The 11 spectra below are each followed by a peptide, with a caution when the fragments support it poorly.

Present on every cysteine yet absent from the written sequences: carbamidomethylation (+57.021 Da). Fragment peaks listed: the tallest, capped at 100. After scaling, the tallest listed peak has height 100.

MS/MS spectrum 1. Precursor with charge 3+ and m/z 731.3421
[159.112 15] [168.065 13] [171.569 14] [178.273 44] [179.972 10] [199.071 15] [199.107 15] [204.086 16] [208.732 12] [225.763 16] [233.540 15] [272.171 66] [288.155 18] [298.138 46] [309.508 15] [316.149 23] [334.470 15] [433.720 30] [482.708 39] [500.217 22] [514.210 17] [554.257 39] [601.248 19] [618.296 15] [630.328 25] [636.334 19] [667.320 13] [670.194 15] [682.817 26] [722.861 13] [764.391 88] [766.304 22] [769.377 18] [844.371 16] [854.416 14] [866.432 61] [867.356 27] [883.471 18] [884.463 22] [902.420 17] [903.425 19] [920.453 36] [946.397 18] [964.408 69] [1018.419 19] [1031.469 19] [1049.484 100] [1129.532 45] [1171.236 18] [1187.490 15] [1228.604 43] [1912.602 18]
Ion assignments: no assignments
Assignment: no reliable match

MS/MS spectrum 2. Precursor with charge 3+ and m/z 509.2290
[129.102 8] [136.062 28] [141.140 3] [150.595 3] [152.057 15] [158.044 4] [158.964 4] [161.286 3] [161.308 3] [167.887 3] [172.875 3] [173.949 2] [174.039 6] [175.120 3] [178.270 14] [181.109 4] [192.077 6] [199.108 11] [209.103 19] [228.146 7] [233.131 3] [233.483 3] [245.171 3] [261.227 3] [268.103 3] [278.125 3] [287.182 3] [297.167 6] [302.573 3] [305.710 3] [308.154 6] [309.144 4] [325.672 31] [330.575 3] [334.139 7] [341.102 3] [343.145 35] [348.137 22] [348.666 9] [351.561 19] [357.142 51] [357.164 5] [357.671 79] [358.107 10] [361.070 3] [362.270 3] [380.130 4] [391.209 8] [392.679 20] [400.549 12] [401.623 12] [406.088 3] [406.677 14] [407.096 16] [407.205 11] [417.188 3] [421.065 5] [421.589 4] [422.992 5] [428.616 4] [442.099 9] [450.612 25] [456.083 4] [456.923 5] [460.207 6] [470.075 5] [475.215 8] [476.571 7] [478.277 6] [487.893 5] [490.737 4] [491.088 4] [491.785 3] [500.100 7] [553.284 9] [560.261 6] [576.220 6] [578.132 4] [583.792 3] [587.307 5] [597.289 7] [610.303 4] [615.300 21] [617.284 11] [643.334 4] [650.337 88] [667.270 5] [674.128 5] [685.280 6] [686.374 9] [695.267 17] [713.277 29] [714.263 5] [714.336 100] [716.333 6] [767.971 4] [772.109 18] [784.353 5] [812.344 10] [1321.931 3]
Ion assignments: 175.120 (y1) | 181.109 (a2) | 209.103 (b2) | 278.125 (b3-H3PO4) | 308.154 (b6-H3PO4++) | 309.144 (y5++) | 325.672 (y6-CH4SO++) | 348.137 (b6-H2O++) | 348.666 (y6-H2O++) | 357.142 (b6++) | 357.671 (y6++) | 391.209 (b4-H3PO4) | 406.677 (b7++) | 407.205 (y7++) | 476.571 (p-H3PO4+++) | 487.893 (p-CH4SO+++) | 553.284 (y5-CH4SO) | 560.261 (y4) | 576.220 (b5) | 610.303 (y11-H3PO4++) | 615.300 (b6-H3PO4) | 617.284 (y5) | 650.337 (y6-CH4SO) | 685.280 (a6) | 695.267 (b6-H2O) | 713.277 (b6) | 714.336 (y6) | 784.353 (a7) | 812.344 (b7)
Assignment: AHS(+79.97)ISHVPGTHM(+15.99)R
Probability: 95%
Other candidates: none close

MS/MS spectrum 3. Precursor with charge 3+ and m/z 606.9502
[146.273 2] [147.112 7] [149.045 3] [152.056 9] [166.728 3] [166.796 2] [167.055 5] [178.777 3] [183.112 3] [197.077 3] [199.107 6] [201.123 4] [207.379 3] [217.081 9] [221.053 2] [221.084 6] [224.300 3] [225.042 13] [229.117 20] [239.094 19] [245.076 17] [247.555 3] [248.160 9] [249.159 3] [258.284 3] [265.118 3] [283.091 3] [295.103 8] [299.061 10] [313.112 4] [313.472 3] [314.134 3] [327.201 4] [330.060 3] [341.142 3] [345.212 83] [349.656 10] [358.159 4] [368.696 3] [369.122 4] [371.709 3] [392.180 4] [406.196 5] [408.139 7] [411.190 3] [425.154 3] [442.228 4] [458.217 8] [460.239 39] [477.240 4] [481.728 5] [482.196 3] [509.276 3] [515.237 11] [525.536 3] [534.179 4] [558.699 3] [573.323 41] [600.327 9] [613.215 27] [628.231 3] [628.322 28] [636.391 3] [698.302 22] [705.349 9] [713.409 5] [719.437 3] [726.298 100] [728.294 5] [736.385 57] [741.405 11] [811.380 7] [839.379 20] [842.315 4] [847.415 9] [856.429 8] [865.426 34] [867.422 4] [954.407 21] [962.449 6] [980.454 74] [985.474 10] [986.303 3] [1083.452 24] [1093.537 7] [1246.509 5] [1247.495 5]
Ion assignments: 147.112 (y1) | 199.107 (internal PT) | 201.123 (internal LD-CO) | 217.081 (internal DE-CO) | 229.117 (internal LD) | 245.076 (internal DE) | 248.160 (y2) | 249.159 (y2 isotope) | 314.134 (internal DPT) | 327.201 (y3-H2O) | 345.212 (y3) | 358.159 (internal LDE) | 368.696 (y6++) | 392.180 (internal YID) | 406.196 (internal EYI) | 408.139 (internal DEY) | 411.190 (b7-H2O++) | 425.154 (b3) | 442.228 (y4-H2O) | 458.217 (b4-H3PO4) | 460.239 (y4) | 481.728 (y8-H2O++) | 515.237 (b5-H3PO4) | 573.323 (y5) | 613.215 (b5) | 628.322 (b6-H3PO4) | 698.302 (a6) | 726.298 (b6) | 736.385 (y6) | 741.405 (b7-H3PO4) | 811.380 (a7) | 839.379 (b7) | 847.415 (y7-H2O) | 856.429 (b8-H3PO4) | 865.426 (y7) | 954.407 (b8) | 962.449 (y8-H2O) | 980.454 (y8) | 985.474 (b9-H3PO4) | 1083.452 (b9) | 1093.537 (y9) | 1246.509 (b10) | 1247.495 (b10 isotope)
Assignment: TRS(+79.97)MGLLDEYIDPTK
Probability: 55%
Other candidates: T(+79.97)RSMGLLDEYIDPTK (confidence 45%)

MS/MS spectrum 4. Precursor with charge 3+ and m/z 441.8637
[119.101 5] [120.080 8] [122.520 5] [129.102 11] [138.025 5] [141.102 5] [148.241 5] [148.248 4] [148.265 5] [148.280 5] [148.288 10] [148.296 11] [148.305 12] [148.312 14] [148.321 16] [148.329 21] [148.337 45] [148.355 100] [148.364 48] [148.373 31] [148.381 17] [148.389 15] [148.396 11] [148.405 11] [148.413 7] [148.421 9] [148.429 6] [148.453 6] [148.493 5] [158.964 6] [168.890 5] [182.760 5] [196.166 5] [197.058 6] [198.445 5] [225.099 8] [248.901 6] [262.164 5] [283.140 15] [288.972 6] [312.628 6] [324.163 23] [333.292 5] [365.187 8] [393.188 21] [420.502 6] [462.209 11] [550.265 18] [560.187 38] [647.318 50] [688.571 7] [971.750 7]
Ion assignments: no assignments
Assignment: no confident match

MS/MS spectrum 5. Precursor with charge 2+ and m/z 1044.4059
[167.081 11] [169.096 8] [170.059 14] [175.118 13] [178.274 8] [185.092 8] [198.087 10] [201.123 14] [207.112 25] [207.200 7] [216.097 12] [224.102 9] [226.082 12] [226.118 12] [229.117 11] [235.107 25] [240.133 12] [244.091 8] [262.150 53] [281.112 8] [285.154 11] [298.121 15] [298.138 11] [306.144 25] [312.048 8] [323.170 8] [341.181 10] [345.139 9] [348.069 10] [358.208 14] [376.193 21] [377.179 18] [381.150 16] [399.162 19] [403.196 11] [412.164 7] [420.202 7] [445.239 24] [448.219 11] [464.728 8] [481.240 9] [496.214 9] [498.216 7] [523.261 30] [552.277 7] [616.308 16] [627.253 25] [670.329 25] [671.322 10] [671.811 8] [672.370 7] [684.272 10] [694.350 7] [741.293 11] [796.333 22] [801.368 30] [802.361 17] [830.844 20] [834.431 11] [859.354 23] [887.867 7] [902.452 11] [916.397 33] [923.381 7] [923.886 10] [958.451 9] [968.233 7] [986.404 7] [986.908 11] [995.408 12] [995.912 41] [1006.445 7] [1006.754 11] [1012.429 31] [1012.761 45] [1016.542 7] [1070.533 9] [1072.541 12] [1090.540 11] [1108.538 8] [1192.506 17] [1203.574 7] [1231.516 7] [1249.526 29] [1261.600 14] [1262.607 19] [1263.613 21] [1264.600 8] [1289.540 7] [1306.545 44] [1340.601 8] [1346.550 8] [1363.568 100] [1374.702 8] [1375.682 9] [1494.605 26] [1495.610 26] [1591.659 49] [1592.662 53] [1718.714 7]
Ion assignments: 175.118 (y1) | 198.087 (b3-H2O) | 216.097 (b3) | 262.150 (y2) | 376.193 (y3) | 399.162 (b6-H3PO4) | 496.214 (b7-H3PO4) | 523.261 (y4) | 627.253 (b8-H3PO4) | 670.329 (y5) | 671.322 (y5 isotope) | 684.272 (b9-H3PO4) | 741.293 (b10-H3PO4) | 796.333 (y14++) | 801.368 (y6) | 802.361 (y6 isotope) | 830.844 (y15-H3PO4++) | 859.354 (y16-H3PO4++) | 887.867 (y17-H3PO4++) | 916.397 (y7) | 923.381 (y18-H3PO4++) | 923.886 (y18-H3PO4++ isotope) | 995.408 (p-H3PO4++) | 1192.506 (y9) | 1231.516 (y10-H2O) | 1249.526 (y10) | 1306.545 (y11) | 1346.550 (y12-NH3) | 1363.568 (y12) | 1494.605 (y13) | 1495.610 (y13 isotope) | 1591.659 (y14) | 1592.662 (y14 isotope)
Assignment: GSAGGS(+79.97)PMGGGFEDMFFNSR
Probability: 99%
Other candidates: none close

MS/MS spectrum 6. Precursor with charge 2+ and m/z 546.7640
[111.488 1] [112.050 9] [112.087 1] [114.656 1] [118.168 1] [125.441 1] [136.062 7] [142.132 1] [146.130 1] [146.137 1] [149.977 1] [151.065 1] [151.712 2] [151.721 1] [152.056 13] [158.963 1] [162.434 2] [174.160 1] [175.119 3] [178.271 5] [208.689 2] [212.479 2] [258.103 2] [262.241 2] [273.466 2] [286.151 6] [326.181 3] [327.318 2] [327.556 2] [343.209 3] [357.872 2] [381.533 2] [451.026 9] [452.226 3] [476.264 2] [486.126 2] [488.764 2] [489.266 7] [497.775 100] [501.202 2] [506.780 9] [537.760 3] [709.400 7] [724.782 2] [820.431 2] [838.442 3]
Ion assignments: 112.087 (immonium R-NH3) | 175.119 (y1) | 286.151 (b2) | 326.181 (y3-NH3) | 343.209 (y3) | 452.226 (b4-H3PO4) | 497.775 (p-H3PO4++) | 537.760 (p-H2O++) | 709.400 (y7-H3PO4) | 820.431 (b8-H3PO4) | 838.442 (y8-H3PO4)
Assignment: REPS(+79.97)VTPAR
Probability: 55%
Other candidates: REPSVT(+79.97)PAR (confidence 40%)

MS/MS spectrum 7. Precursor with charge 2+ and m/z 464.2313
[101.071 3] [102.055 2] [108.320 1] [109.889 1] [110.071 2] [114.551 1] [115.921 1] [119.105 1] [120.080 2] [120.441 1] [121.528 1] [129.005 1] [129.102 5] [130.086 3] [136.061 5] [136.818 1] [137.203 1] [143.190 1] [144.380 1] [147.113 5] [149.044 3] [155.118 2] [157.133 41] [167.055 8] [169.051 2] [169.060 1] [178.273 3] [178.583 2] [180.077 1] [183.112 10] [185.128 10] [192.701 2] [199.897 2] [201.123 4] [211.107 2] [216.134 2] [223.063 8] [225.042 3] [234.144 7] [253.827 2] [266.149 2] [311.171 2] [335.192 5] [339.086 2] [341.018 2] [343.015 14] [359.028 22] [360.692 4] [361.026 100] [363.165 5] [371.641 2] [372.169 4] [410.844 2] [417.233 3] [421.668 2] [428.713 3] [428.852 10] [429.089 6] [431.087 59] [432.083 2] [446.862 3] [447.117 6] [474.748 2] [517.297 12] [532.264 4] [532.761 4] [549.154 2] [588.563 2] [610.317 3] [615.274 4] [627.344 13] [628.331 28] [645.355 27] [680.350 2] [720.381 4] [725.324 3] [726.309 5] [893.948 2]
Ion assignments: 101.071 (immonium Q) | 129.102 (y1-H2O) | 130.086 (y1-NH3) | 147.113 (y1) | 157.133 (a2) | 185.128 (b2) | 216.134 (y2-H2O) | 234.144 (y2) | 335.192 (y3) | 363.165 (y6-H2O++) | 372.169 (y6++) | 428.713 (y7++) | 517.297 (y5-H3PO4) | 615.274 (y5) | 645.355 (y6-H3PO4) | 725.324 (y6-H2O) | 726.309 (y6-NH3)
Assignment: ALQS(+79.97)LTSK
Probability: 98%
Other candidates: none close

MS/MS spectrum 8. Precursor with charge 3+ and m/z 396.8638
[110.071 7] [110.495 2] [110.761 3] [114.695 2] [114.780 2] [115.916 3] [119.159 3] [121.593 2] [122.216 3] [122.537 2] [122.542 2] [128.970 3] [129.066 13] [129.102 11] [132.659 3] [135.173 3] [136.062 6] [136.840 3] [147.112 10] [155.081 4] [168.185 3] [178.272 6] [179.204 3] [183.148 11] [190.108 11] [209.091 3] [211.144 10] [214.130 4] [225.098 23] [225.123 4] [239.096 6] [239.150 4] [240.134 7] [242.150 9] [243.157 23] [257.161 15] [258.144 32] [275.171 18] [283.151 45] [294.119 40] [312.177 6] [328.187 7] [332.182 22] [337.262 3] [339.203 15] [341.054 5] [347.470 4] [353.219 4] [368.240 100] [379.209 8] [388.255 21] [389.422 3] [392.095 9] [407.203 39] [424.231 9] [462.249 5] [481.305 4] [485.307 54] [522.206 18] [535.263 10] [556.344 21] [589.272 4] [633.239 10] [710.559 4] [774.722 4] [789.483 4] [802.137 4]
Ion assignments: 110.071 (immonium H) | 129.102 (y1-H2O) | 147.112 (y1) | 183.148 (internal PL-CO) | 211.144 (internal PL) | 225.098 (b2) | 242.150 (internal IQ) | 243.157 (y4++) | 257.161 (y2-H2O) | 258.144 (y2-NH3) | 275.171 (y2) | 294.119 (b3-H3PO4) | 339.203 (internal PLQ) | 388.255 (y3) | 392.095 (b3) | 407.203 (b4-H3PO4) | 485.307 (y4) | 535.263 (b5-H3PO4) | 556.344 (y5) | 633.239 (b5)
Assignment: SHS(+79.97)IQAPLQK
Probability: 95%
Other candidates: none close

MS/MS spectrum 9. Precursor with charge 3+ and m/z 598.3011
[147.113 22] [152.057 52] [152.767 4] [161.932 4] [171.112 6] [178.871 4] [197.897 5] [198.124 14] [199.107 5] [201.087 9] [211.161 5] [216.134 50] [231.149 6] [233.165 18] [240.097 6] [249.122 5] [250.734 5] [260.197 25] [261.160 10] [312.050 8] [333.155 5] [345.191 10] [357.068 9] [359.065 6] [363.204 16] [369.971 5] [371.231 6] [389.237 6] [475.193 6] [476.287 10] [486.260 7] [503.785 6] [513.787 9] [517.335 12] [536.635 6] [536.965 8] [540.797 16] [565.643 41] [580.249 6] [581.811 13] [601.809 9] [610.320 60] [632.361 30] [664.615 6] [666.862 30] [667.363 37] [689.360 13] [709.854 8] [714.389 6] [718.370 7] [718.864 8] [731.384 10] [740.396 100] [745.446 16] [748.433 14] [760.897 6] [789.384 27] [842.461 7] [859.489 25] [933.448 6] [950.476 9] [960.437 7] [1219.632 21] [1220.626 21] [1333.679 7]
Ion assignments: 147.113 (y1) | 171.112 (internal LG) | 198.124 (b2-H2O) | 199.107 (b2-NH3) | 216.134 (b2) | 233.165 (internal FL-CO) | 260.197 (y2) | 261.160 (internal FL) | 345.191 (b3-H2O) | 363.204 (b3) | 371.231 (y3-H2O) | 389.237 (y3) | 476.287 (b4) | 486.260 (internal IDKE) | 503.785 (y8++) | 517.335 (y4) | 565.643 (p-H3PO4+++) | 581.811 (y10-H3PO4++) | 610.320 (y11-H3PO4++) | 632.361 (y5) | 666.862 (y12-H3PO4++) | 667.363 (y12-H3PO4++ isotope) | 689.360 (b7-H3PO4) | 718.370 (b13-H3PO4++) | 718.864 (b13-H3PO4++ isotope) | 740.396 (y13-H3PO4++) | 745.446 (y6) | 789.384 (y13++) | 842.461 (y7-NH3) | 859.489 (y7) | 950.476 (b9-H3PO4) | 1219.632 (y11-H3PO4) | 1220.626 (y11-H3PO4 isotope)
Assignment: SKFLGS(+79.97)SFNIDKELK
Probability: 70%
Other candidates: SKFLGSS(+79.97)FNIDKELK (confidence 30%)

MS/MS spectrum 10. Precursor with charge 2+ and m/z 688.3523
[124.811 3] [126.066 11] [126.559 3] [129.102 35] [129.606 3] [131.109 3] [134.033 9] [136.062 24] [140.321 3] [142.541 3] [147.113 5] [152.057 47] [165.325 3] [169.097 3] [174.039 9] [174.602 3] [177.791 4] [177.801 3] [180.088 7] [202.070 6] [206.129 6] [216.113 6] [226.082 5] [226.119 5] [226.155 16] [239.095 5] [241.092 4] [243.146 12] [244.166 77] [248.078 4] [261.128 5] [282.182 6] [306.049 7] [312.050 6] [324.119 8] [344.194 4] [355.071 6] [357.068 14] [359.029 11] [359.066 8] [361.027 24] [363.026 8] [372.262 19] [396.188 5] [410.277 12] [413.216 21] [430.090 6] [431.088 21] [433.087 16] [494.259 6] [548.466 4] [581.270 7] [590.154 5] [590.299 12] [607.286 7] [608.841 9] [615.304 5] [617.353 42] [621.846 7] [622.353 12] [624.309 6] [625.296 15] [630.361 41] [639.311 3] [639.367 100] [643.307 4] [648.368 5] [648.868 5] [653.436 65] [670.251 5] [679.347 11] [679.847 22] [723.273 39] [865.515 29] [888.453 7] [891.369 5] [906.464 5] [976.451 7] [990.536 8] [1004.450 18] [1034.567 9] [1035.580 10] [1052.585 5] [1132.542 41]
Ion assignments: 129.102 (y1-H2O) | 147.113 (y1) | 169.097 (internal PA) | 226.119 (b2-NH3) | 226.155 (y2-H2O) | 243.146 (b2) | 244.166 (y2) | 282.182 (internal PAL) | 344.194 (b3) | 372.262 (y3) | 410.277 (internal PALK) | 413.216 (b4-H3PO4) | 494.259 (internal PDPAL) | 615.304 (b11++) | 622.353 (internal PDPALK) | 624.309 (y11++) | 625.296 (b6-H3PO4) | 639.367 (p-H3PO4++) | 653.436 (y6) | 679.347 (p-H2O++) | 679.847 (p-NH3++) | 723.273 (b6) | 865.515 (y8) | 891.369 (b8) | 906.464 (b9-H3PO4) | 976.451 (a9) | 1004.450 (b9) | 1034.567 (b10-H3PO4) | 1035.580 (y10-H3PO4) | 1132.542 (b10)
Assignment: KNTS(+79.97)PDPALKPK
Probability: 95%
Other candidates: KNT(+79.97)SPDPALKPK (confidence 5%)

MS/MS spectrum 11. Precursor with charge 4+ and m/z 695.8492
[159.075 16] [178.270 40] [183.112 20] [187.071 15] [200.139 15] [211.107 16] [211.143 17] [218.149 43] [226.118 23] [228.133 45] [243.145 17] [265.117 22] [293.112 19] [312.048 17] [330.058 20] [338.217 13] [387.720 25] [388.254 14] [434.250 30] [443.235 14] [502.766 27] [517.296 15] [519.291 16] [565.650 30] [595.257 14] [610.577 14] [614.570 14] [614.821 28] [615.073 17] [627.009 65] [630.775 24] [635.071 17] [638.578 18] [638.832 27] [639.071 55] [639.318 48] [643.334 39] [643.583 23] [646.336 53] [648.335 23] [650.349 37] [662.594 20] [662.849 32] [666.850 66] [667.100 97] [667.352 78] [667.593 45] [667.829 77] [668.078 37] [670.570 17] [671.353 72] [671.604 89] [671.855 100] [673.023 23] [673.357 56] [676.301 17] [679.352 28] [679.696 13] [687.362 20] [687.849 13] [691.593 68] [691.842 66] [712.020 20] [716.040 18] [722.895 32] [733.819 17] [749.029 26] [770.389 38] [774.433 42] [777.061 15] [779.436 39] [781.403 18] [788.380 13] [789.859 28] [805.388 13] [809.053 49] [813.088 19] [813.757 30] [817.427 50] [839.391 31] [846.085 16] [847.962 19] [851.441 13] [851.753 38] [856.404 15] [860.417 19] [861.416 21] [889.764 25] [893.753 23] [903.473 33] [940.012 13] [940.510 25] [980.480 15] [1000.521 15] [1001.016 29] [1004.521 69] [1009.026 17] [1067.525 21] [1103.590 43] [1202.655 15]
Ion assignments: 200.139 (a2) | 211.107 (b2-NH3) | 218.149 (y2) | 228.133 (b2) | 338.217 (b3-H2O) | 387.720 (y7++) | 388.254 (y4) | 443.235 (y8-H2O++) | 502.766 (y9++) | 517.296 (y5) | 519.291 (b4) | 565.650 (y15+++) | 627.009 (y17+++) | 639.071 (y22++++) | 639.318 (y22++++ isotope) | 646.336 (y6) | 648.335 (b5) | 671.353 (p-H3PO4++++) | 671.604 (p-H3PO4++++ isotope) | 671.855 (p-H3PO4++++ 2nd isotope) | 691.593 (p-NH3++++) | 691.842 (p-NH3++++ isotope) | 722.895 (y13++) | 774.433 (y7) | 779.436 (y14++) | 789.859 (b13++) | 809.053 (y21+++) | 839.391 (b14++) | 847.962 (y15++) | 851.753 (y22+++) | 889.764 (y23+++) | 903.473 (y8) | 940.012 (y17++) | 940.510 (y17++ isotope) | 1004.521 (y9) | 1103.590 (y10) | 1202.655 (y11)
Assignment: INKYESS(+79.97)PSHIELVVTEKEEAVAK
Probability: 75%
Other candidates: INKYES(+79.97)SPSHIELVVTEKEEAVAK (confidence 25%)

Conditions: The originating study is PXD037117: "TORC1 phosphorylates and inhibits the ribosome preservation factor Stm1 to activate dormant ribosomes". The study's record names Saccharomyces cerevisiae and Homo sapiens. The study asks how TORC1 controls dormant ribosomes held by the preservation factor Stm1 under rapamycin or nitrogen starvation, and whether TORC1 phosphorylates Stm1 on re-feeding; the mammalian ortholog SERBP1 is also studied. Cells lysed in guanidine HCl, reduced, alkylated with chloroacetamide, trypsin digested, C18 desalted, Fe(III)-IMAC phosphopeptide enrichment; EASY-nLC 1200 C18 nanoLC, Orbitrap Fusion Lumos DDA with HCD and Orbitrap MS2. For these measurements the instrument was Orbitrap Fusion Lumos.